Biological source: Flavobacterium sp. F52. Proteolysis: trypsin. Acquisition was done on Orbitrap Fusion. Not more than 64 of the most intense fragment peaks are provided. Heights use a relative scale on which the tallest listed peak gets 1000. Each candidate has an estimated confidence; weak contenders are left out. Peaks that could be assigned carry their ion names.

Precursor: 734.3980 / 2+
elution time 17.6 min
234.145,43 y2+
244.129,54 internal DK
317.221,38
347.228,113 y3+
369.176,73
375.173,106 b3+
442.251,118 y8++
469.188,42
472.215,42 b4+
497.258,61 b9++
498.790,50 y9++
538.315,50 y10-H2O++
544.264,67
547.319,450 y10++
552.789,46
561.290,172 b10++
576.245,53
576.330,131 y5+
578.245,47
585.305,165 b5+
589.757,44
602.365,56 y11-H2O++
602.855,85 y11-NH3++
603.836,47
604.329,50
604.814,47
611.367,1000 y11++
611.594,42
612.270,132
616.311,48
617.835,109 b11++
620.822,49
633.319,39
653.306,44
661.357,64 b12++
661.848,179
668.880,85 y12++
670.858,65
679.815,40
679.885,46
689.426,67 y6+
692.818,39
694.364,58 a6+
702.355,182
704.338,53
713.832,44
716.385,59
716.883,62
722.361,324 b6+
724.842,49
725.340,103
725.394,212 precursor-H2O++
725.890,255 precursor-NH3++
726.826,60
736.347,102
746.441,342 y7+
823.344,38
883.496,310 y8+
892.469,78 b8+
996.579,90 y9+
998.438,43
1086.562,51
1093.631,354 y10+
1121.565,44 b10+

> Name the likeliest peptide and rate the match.
MDKPIHGITQISK
Chance of being right: 0.99

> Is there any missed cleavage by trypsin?
Zero missed sites.

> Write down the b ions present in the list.
b3, b4, b5, b6, b8, b9, b10, b11 and b12.